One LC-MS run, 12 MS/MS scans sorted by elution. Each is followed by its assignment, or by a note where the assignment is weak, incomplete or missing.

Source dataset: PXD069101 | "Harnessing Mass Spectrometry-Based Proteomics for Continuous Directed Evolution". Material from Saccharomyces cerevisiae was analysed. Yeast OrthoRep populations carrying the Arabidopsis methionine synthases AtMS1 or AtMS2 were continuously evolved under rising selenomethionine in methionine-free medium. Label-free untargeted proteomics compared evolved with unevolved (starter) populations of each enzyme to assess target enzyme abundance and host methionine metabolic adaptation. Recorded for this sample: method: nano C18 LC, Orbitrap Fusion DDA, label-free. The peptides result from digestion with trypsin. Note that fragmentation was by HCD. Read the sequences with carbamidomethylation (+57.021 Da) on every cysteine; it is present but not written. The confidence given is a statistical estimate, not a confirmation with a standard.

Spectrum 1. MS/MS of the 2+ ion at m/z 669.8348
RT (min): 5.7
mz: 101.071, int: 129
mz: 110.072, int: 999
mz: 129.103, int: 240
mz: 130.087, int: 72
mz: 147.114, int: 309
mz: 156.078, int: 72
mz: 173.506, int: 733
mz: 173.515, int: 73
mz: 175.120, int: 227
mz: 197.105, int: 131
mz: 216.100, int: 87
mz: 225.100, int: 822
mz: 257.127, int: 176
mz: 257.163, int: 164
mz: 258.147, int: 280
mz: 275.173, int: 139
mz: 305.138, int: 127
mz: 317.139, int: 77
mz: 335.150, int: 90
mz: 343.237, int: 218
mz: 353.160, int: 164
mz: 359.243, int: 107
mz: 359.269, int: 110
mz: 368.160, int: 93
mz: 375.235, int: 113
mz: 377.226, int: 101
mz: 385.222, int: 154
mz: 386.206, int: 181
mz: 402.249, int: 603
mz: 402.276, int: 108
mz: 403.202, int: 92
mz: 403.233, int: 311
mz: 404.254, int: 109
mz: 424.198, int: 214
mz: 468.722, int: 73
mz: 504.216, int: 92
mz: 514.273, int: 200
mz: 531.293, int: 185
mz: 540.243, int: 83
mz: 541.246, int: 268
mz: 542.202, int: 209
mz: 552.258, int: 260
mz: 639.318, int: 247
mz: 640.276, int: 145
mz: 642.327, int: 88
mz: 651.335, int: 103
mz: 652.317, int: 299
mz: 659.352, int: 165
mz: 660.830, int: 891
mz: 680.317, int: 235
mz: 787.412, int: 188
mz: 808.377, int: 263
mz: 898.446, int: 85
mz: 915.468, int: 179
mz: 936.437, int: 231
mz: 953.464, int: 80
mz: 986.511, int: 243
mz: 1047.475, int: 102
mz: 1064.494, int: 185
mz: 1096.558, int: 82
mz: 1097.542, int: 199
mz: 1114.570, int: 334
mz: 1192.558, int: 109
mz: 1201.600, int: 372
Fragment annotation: y1 +K at 147.114; y2 +Q at 275.173; y3 +Q at 403.233; y4 +Q at 531.293; y5 +Q at 659.352; y6 +Q at 787.412; y7 +Q at 915.468; y8 +A at 986.511; y9 +Q at 1114.570; y10 +S at 1201.600; b2 +HS at 225.100; b3 +Q at 353.160; b4 +A at 424.198; b5 +Q at 552.258; b6 +Q at 680.317; b7 +Q at 808.377; b8 +Q at 936.437; b8(2+) at 468.722; b9 +Q at 1064.494; b10 +Q at 1192.558; y1-H2O at 129.103; y1-NH3 at 130.087; y2-H2O at 257.163; y2-NH3 at 258.147; y3-H2O at 385.222; y3-NH3 at 386.206; y5-NH3 at 642.327; y7-NH3 at 898.446; y9-NH3 at 1097.542; b3-H2O at 335.150; b9-NH3 at 1047.475; a2 at 197.105; a6 at 652.317; p-H2O(2+) at 660.830; internal SQ at 216.100; internal QQ at 257.127; imm(Q) at 101.071; imm(H) at 110.072
Proposed peptide: HSQAQQQQQQK (secure, 99%)
Intensity explained: 68%; Measured neutral mass: 1337.655 Da; Order not fixed by the main ion series: none

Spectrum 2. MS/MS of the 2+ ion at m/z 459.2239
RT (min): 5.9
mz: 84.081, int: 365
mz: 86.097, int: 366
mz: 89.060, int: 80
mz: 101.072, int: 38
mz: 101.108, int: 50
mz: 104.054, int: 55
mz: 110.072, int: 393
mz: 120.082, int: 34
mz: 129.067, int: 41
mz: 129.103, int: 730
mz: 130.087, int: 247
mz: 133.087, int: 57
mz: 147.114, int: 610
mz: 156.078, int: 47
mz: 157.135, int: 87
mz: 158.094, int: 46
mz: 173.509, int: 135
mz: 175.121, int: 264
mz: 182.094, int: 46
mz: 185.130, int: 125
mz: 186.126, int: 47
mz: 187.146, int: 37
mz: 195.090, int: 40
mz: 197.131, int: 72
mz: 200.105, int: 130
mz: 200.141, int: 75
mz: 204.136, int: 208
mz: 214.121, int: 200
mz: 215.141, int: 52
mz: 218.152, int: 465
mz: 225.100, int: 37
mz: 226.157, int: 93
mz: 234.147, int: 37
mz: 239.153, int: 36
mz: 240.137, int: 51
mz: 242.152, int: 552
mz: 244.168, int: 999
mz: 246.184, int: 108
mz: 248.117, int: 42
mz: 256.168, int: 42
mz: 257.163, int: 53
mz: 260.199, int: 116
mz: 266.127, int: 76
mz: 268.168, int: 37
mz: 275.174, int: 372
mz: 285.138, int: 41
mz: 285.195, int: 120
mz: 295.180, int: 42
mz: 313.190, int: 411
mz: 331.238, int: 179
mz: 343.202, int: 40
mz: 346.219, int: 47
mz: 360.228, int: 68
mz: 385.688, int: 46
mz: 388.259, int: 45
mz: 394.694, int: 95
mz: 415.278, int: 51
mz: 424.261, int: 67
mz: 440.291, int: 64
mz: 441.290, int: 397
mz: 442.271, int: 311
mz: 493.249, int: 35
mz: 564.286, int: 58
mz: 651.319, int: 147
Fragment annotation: y1 +K at 147.114; y5 at 493.249; y6 +A at 564.286; y7 +S at 651.319; y8(2+) +H at 394.694; b2 +AG at 129.067; b3 +H at 266.127; y1-H2O at 129.103; y1-NH3 at 130.087; y8-H2O(2+) at 385.688; b3-H2O at 248.117; a2 at 101.072; imm(K-NH3) at 84.081; imm(K) at 101.108; imm(M) at 104.054; imm(H) at 110.072
Proposed peptide: AGHSATGGMK as its M+1 isotope (secure, 98%)
Intensity explained: 30%; Measured neutral mass: 916.433 Da (M+1 peak); Order not fixed by the main ion series: A1-G2, T6-M9

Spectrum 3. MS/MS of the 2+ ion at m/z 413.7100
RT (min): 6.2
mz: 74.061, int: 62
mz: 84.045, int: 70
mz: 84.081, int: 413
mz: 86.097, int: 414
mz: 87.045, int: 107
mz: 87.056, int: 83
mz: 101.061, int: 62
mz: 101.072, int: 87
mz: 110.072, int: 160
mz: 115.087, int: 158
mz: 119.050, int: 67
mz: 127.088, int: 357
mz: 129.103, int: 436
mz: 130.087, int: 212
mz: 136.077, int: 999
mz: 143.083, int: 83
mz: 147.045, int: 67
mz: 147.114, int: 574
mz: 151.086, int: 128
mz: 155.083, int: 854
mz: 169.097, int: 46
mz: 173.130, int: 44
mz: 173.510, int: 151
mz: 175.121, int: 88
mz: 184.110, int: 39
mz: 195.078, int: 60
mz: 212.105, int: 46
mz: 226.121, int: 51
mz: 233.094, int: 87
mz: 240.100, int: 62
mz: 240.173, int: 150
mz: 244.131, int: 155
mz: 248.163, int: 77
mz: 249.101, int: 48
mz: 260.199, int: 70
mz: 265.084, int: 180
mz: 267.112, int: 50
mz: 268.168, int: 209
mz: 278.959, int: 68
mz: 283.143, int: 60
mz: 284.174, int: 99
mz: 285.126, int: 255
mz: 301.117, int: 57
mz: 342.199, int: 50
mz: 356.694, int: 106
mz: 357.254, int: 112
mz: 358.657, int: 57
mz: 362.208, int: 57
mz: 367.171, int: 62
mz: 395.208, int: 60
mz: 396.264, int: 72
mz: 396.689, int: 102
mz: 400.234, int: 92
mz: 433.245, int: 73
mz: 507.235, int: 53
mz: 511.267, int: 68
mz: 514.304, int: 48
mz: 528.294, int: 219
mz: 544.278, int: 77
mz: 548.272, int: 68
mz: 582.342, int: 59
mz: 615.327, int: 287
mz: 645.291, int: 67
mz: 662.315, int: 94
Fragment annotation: none
Proposed peptide: unknown
Measured neutral mass: 825.405 Da

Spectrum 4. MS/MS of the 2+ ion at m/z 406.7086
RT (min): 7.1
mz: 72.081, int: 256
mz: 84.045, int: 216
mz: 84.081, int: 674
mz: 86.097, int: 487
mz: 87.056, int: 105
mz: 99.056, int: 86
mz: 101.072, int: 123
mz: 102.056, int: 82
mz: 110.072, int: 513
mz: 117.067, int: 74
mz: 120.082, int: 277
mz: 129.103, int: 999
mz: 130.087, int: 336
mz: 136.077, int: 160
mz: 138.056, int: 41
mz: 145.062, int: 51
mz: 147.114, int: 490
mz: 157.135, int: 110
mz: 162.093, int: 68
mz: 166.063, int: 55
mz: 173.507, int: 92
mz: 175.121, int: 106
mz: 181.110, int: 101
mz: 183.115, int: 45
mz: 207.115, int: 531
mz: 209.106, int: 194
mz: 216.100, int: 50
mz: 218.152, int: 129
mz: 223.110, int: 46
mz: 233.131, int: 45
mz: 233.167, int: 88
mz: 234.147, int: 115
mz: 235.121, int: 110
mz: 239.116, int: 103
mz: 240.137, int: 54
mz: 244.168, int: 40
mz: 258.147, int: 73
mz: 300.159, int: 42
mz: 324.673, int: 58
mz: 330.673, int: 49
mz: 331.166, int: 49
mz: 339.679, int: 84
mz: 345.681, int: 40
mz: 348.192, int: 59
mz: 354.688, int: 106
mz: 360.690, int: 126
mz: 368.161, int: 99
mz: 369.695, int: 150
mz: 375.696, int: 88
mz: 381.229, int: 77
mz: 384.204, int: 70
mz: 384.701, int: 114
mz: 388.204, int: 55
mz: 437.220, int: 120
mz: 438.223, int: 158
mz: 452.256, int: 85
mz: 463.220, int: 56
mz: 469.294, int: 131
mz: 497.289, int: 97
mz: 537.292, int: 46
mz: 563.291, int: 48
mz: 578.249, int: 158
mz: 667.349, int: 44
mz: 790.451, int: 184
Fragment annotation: y1 +K at 147.114; y2 +A at 218.152; y4 +SF at 452.256; y6 +SQ at 667.349; b2 +GS at 145.062; y1-H2O at 129.103; y1-NH3 at 130.087; y3-NH3 at 348.192; y5-NH3 at 563.291; a2 at 117.067; imm(Q-NH3) at 84.045; imm(K-NH3) at 84.081; imm(Q) at 101.072; imm(F) at 120.082
Proposed peptide: GSSQSFAK as its M+1 isotope (probable, 90%)
Intensity explained: 38%; Measured neutral mass: 811.403 Da (M+1 peak); Order not fixed by the main ion series: G1-S2, S3-Q4, S5-F6

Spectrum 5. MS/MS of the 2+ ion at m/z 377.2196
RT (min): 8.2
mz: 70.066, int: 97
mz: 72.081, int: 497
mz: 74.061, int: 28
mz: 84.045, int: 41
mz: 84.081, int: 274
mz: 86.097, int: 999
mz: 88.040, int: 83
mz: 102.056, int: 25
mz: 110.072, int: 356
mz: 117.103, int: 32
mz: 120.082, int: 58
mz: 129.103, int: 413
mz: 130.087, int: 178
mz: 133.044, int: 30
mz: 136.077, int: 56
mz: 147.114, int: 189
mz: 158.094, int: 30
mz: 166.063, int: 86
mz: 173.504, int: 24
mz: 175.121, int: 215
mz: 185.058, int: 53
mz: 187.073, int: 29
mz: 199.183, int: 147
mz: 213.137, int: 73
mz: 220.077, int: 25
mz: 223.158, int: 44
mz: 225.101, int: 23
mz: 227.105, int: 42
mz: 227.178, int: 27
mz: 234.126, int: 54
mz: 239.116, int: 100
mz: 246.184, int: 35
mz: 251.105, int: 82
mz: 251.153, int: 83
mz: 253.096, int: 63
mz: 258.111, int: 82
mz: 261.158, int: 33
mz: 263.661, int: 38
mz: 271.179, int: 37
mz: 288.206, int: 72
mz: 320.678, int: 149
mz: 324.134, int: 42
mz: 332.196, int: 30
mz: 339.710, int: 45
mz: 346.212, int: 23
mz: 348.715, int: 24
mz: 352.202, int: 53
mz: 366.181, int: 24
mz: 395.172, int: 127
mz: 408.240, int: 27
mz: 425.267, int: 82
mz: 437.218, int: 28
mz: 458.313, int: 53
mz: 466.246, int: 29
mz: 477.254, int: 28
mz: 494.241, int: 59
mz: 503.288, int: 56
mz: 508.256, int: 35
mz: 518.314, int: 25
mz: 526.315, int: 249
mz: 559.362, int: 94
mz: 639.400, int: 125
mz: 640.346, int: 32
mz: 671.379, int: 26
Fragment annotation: y1 +K at 147.114; y2 +V at 246.184; y5 +DAA at 503.288; y6 +H at 640.346; y6(2+) at 320.678; b2 +IH at 251.153; b3 +D at 366.181; b4 +A at 437.218; b5 +A at 508.256; y1-H2O at 129.103; y1-NH3 at 130.087; a2 at 223.158; internal DA at 187.073; internal HD-CO at 225.101; internal HD at 253.096; internal DAA at 258.111; internal HDA at 324.134; internal HDAA at 395.172; imm(V) at 72.081; imm(K-NH3) at 84.081; imm(L/I) at 86.097; imm(D) at 88.040; imm(H) at 110.072
Proposed peptide: IHDAAVK (secure, 98%)
Intensity explained: 61%; Measured neutral mass: 752.425 Da; Order not fixed by the main ion series: none

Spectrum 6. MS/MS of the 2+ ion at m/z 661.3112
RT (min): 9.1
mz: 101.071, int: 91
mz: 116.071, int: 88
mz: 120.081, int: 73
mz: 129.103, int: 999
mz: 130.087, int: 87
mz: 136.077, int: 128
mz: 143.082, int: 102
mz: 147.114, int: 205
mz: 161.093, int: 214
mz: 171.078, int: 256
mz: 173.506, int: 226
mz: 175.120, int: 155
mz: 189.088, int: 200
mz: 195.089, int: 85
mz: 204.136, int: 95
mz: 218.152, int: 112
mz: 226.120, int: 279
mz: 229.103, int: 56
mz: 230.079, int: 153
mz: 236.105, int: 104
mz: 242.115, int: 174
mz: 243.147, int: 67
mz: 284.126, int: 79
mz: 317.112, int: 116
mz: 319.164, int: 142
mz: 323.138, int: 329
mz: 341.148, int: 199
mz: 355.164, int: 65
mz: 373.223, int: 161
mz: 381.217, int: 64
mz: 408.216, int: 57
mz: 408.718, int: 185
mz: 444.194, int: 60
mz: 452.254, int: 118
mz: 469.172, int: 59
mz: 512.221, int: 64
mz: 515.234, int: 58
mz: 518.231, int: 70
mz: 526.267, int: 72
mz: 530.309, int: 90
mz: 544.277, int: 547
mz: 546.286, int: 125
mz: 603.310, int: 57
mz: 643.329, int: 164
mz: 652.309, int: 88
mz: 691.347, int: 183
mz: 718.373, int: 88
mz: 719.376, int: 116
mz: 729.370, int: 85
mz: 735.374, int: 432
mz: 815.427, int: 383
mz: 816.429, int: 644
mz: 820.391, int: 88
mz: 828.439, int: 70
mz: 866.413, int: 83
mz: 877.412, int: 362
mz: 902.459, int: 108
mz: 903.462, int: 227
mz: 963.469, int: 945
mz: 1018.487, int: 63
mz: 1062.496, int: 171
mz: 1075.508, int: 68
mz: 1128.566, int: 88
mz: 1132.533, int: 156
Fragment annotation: y1 +K at 147.114; y2 +G at 204.136; y3 +D at 319.164; y5 +PQ at 544.277; y6 +F at 691.347; y7 +E at 820.391; y8 +G at 877.412; y10 +GQ at 1062.496; b2 +ST at 189.088; y1-H2O at 129.103; y1-NH3 at 130.087; y5-H2O at 526.267; b2-H2O at 171.078; b3-H2O at 242.115; a2 at 161.093; p-H2O(2+) at 652.309; internal PQD at 341.148; imm(Q) at 101.071; imm(F) at 120.081
Proposed peptide: STAGQGEFPQDGK (secure, 99%)
Intensity explained: 38%; Measured neutral mass: 1320.608 Da; Order not fixed by the main ion series: S1-T2, G4-Q5, P9-Q10

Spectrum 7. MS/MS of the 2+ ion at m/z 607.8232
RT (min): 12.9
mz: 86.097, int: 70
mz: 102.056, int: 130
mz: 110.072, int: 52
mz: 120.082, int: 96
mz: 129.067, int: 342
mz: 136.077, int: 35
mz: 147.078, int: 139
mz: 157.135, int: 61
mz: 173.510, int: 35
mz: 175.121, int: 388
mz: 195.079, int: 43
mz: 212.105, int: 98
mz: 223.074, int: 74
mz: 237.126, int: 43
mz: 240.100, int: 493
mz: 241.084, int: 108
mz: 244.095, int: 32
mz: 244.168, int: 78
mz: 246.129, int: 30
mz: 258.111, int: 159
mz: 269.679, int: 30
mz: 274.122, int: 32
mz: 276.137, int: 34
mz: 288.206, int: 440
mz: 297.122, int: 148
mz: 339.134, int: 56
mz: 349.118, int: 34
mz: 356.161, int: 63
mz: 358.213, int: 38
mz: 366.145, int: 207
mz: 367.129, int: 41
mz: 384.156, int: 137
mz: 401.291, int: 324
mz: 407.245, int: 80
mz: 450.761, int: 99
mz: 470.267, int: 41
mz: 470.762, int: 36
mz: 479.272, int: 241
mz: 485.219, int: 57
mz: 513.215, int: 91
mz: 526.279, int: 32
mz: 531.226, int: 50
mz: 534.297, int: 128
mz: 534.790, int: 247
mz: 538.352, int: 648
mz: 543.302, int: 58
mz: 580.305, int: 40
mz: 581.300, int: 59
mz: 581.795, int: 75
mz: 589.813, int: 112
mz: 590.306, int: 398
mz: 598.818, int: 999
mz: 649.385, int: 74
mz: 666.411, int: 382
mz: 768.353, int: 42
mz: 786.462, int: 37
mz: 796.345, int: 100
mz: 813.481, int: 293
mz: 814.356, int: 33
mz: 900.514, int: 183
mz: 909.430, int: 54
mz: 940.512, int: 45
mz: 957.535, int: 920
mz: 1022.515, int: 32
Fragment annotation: y1 +R at 175.121; y2 +L at 288.206; y3 +I at 401.291; y4 +H at 538.352; y5 +Q at 666.411; y6 +F at 813.481; y6(2+) at 407.245; y7 +S at 900.514; y7(2+) at 450.761; y8 +G at 957.535; y8(2+) at 479.272; y9(2+) +Q at 543.302; b2 +EQ at 258.111; b7 at 814.356; y5-NH3 at 649.385; y8-NH3 at 940.512; y8-H2O(2+) at 470.267; y8-NH3(2+) at 470.762; y9-H2O(2+) at 534.297; y9-NH3(2+) at 534.790; b2-H2O at 240.100; b2-NH3 at 241.084; b3-H2O at 297.122; b4-H2O at 384.156; b5-H2O at 531.226; b7-H2O at 796.345; b8-H2O at 909.430; b9-H2O at 1022.515; a1 at 102.056; p-H2O(2+) at 598.818; internal FQ at 276.137; internal FQHI at 526.279; imm(L/I) at 86.097; imm(H) at 110.072; imm(F) at 120.082
Proposed peptide: EQGSFQHILR (secure, 99%)
Intensity explained: 75%; Measured neutral mass: 1213.632 Da; Order not fixed by the main ion series: none

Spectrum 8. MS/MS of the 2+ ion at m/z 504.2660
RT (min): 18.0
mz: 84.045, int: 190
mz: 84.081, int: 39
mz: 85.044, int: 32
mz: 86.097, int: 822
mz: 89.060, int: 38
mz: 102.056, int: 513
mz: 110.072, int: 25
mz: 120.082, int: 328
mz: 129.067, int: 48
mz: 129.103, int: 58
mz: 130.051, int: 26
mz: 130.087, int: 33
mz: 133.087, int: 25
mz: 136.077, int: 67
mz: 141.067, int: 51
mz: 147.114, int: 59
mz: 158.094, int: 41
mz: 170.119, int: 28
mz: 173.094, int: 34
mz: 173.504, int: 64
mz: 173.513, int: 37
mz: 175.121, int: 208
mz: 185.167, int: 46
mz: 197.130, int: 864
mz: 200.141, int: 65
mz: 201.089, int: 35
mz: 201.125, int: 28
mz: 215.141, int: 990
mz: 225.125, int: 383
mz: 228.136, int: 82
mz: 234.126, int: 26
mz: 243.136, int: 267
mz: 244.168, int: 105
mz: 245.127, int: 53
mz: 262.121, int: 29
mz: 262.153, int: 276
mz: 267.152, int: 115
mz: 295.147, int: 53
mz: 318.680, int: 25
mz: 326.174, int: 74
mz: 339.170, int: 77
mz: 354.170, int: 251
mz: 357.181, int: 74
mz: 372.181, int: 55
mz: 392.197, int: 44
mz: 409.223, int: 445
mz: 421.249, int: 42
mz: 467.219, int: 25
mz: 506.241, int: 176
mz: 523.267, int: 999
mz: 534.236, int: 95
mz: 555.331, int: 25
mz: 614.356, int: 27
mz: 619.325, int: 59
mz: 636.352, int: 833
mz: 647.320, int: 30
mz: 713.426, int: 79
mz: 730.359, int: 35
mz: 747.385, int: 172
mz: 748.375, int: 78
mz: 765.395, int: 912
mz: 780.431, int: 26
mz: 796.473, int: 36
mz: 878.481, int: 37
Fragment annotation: y1 +R at 175.121; y2 +S at 262.153; y3 +F at 409.223; y4 +N at 523.267; y5 +L at 636.352; y5(2+) at 318.680; y6 +E at 765.395; y7 +L at 878.481; b2 +EL at 243.136; b3 +E at 372.181; y1-NH3 at 158.094; y2-NH3 at 245.127; y3-NH3 at 392.197; y4-NH3 at 506.241; y5-NH3 at 619.325; y6-H2O at 747.385; y6-NH3 at 748.375; b2-H2O at 225.125; b3-H2O at 354.170; a1 at 102.056; a2 at 215.141; internal LN-CO at 200.141; internal LN at 228.136; internal NF-CO at 234.126; internal NF at 262.121; internal ELN-H2O at 339.170; internal ELN at 357.181; imm(E-H2O) at 84.045; imm(L/I) at 86.097; imm(F) at 120.082
Proposed peptide: ELELNFSR (secure, 99%)
Intensity explained: 78%; Measured neutral mass: 1006.517 Da; Order not fixed by the main ion series: none

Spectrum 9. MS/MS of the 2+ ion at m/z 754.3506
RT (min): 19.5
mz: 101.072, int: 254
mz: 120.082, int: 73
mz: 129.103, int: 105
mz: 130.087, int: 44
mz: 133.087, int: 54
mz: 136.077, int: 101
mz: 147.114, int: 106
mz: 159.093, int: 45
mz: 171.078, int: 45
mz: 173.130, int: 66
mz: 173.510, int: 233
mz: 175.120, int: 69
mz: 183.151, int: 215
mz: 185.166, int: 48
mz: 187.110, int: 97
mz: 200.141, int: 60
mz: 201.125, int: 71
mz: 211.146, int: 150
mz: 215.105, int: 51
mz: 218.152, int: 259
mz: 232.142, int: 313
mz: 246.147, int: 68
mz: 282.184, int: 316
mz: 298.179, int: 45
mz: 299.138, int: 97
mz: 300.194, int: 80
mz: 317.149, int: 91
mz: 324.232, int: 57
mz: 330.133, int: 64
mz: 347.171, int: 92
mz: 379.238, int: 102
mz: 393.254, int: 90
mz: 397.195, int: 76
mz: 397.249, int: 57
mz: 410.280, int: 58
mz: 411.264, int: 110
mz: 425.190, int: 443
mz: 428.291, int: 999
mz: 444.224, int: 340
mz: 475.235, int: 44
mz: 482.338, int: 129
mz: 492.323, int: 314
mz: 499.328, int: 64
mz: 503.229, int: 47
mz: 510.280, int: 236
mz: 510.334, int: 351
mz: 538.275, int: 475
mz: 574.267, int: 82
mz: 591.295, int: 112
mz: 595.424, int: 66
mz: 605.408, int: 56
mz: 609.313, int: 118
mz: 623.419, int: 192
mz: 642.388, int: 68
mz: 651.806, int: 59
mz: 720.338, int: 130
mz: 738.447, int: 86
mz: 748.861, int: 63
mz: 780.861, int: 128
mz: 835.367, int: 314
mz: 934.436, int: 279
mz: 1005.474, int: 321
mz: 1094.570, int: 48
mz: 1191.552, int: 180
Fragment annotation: y1 +R at 175.120; y2 +G at 232.142; y3 +N[+0.9840] at 347.171; y4 +P at 444.224; y5 +F at 591.295; y6 +E at 720.338; y7 +D at 835.367; y8 +V at 934.436; y9 +A at 1005.474; y10 +W at 1191.552; b3 +TSQ at 317.149; b4 +W at 503.229; b5 +A at 574.267; b2-H2O at 171.078; b3-H2O at 299.138; a4 at 475.235; imm(Q) at 101.072; imm(F) at 120.082; imm(W) at 159.093
Proposed peptide: TSQWAVDEFPN[+0.9840]GR (secure, 99%)
Intensity explained: 30%; Measured neutral mass: 1506.687 Da; Order not fixed by the main ion series: T1-Q3

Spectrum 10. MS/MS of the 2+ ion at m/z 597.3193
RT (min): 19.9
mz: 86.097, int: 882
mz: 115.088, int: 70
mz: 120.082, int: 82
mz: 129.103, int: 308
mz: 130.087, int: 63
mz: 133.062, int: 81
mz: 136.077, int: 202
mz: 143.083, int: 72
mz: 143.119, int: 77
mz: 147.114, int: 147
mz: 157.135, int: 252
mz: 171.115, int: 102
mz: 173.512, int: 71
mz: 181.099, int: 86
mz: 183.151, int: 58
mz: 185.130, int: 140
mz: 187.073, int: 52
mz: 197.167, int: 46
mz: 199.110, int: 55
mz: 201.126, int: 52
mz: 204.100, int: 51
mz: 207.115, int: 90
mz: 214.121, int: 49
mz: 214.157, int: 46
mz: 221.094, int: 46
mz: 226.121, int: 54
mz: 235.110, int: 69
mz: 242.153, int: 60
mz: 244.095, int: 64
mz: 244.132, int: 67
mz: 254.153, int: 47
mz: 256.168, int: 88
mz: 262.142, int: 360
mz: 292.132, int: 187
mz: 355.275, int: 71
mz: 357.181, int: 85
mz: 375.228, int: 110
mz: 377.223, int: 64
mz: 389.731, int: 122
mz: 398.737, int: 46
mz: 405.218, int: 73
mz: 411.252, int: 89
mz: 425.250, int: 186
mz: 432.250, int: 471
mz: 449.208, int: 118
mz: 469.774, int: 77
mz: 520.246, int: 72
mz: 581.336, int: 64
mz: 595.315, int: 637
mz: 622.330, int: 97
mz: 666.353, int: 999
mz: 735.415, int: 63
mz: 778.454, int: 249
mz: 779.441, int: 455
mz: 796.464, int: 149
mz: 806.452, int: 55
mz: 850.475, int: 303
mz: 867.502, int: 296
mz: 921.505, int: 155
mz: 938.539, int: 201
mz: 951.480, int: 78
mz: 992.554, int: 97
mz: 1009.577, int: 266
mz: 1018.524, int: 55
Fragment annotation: y1 +K at 147.114; y6 at 622.330; y7 +I at 735.415; y8 +A at 806.452; y1-H2O at 129.103; y1-NH3 at 130.087; b3-H2O at 254.153; imm(L/I) at 86.097
Proposed peptide: GTLDAISLSGMK as its M+1 isotope (uncertain, 45%) / GIWYGIELDK (outside chance, 25%)
Measured neutral mass: 1192.624 Da (M+1 peak)

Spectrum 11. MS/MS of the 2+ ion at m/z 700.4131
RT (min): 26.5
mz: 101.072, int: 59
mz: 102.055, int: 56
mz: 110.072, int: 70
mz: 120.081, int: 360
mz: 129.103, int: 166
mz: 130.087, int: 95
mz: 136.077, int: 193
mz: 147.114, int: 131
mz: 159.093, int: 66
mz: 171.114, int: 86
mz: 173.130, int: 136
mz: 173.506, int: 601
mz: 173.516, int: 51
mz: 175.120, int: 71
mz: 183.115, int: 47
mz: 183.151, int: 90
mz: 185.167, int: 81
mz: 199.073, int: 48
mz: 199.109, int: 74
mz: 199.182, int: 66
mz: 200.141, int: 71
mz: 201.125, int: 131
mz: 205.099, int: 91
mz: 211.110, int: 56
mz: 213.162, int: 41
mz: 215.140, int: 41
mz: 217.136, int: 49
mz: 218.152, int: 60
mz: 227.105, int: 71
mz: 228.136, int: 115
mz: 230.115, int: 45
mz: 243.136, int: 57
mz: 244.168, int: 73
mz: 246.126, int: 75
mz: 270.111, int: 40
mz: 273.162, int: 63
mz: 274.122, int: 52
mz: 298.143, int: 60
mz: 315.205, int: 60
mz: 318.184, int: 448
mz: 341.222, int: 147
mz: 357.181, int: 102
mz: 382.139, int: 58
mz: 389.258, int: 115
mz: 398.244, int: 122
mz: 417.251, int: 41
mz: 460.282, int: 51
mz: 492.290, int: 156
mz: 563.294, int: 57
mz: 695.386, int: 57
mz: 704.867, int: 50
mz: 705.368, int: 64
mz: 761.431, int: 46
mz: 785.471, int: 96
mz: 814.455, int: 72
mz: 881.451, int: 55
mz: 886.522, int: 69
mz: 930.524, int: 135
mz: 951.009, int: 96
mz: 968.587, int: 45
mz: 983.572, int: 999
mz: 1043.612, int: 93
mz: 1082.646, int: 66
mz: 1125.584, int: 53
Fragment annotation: y1 +R at 175.120; y9 at 886.522; y10 +P at 983.572; y10(2+) at 492.290; y11 +V at 1082.646; b2 +FG at 205.099; b3 +L at 318.184; b4 +V at 417.251; b8 at 785.471; a4 at 389.258; internal LLN at 341.222; internal GLLN at 398.244; imm(F) at 120.081
Proposed peptide: FGLVPTGLLNGVGR (probable, 85%)
Intensity explained: 39%; Measured neutral mass: 1398.812 Da; Order not fixed by the main ion series: F1-G2, T6-L8, L9-G13

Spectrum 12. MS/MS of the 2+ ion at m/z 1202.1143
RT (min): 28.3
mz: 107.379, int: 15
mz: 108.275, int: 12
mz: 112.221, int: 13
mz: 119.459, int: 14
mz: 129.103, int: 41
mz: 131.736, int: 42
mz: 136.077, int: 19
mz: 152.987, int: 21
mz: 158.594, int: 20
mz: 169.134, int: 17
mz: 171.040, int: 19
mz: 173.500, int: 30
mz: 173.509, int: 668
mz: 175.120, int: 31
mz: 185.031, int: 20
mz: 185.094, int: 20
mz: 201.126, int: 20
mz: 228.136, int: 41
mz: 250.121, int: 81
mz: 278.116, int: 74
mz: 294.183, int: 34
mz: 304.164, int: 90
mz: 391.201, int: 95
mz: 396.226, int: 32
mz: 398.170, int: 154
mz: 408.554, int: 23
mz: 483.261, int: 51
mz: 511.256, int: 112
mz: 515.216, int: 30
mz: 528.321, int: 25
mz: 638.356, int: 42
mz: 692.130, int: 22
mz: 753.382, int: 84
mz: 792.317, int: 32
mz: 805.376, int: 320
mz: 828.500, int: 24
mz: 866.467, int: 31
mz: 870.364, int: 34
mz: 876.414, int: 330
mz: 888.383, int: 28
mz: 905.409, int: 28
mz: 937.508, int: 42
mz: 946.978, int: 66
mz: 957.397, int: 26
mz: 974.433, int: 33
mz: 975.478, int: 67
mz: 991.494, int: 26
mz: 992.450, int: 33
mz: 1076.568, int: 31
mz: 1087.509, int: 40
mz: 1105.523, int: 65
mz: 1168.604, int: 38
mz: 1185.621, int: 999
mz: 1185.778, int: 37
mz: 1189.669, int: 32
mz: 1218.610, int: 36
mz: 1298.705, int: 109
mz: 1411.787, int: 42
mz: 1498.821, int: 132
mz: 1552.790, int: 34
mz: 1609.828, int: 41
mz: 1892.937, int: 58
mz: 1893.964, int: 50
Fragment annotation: y1 +R at 175.120; y2 +E at 304.164; y7 at 805.376; y8 +A at 876.414; y9 +V at 975.478; y11 +PL at 1185.621; y12 +I at 1298.705; y13 +L at 1411.787; y14 +S at 1498.821; b2 +NY at 278.116; b3 +I at 391.201; b7 at 792.317; b8 +L at 905.409; b10 +SL at 1105.523; b11 +I at 1218.610; y11-NH3 at 1168.604; b8-NH3 at 888.383; b9-H2O at 974.433; b10-H2O at 1087.509; a2 at 250.121; internal PS at 185.094; internal LS at 201.126; internal IN at 228.136; imm(Y) at 136.077
Proposed peptide: NYINDN[+0.9840]GLSLIPLVAPSTTDER (favoured, 80%) / NYIN[+0.9840]DNGLSLIPLVAPSTTDER (outside chance, 15%)
Measured neutral mass: 2402.214 Da